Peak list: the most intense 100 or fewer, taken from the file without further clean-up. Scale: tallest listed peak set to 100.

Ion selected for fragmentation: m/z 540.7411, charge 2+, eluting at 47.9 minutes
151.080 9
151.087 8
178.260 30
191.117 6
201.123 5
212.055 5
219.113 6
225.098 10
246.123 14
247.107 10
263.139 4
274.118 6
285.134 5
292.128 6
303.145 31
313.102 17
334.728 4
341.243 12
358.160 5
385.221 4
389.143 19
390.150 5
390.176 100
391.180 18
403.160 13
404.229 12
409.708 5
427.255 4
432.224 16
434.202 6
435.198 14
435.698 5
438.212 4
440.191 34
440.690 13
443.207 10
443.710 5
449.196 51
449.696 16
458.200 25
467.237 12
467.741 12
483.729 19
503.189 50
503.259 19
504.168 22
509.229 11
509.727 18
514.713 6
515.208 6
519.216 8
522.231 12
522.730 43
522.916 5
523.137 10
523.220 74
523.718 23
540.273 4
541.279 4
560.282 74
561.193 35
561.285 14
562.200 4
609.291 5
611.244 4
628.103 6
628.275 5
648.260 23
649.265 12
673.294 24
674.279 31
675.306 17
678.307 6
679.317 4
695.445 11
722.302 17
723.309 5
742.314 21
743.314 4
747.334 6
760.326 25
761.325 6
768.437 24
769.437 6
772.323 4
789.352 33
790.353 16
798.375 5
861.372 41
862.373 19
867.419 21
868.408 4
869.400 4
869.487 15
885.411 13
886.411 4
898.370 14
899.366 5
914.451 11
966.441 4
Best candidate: QYNDGLSHF - 0.99
Molecular formula: C48H65N13O16 | Calculated mass: 1079.4672 Da | Precursor error: +0.4 ppm | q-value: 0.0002
Assignments: internal LS = 201.123, internal SH = 225.098, b2-H2O = 274.118, y2-H2O = 285.134, b2 = 292.128, y2 = 303.145, b3-NH3 = 389.143, y3 = 390.176, y3 M+1 = 391.180, b8-H2O^2 = 449.196, b8-H2O^2 M+1 = 449.696, b8^2 = 458.200, b4-H2O = 503.189, y4 = 503.259, b4-NH3 = 504.168, y5 = 560.282, b5-NH3 = 561.193, y5 M+1 = 561.285, b5-NH3 M+1 = 562.200, b6-H2O = 673.294, b6-NH3 = 674.279, y6 = 675.306, b7-H2O = 760.326, b7-H2O M+1 = 761.325, y7-NH3 = 772.323, y7 = 789.352, y7 M+1 = 790.353, b8-NH3 = 898.370, b8-NH3 M+1 = 899.366
Probable second peptide in the scan: FANVEEHSF/2 at m/z 540.24, with b2 = 219.113, b4 = 432.224, y4 = 519.216, y5 = 648.260, y6 = 747.334, y7 = 861.372

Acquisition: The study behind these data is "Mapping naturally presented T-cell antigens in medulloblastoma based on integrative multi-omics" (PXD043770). The sample analysed here came from Homo sapiens. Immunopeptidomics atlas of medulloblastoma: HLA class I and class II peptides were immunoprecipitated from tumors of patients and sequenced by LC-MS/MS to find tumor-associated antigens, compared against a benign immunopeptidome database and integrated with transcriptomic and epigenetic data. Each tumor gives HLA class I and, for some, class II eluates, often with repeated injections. Sample conditions: material: brain tumor tissue; clinical group: medulloblastoma; extract: HLA class I immunoprecipitation (W6/32). No protease was added before measurement. The fragmentation method was CID, and the measurements were made on Orbitrap Fusion Lumos.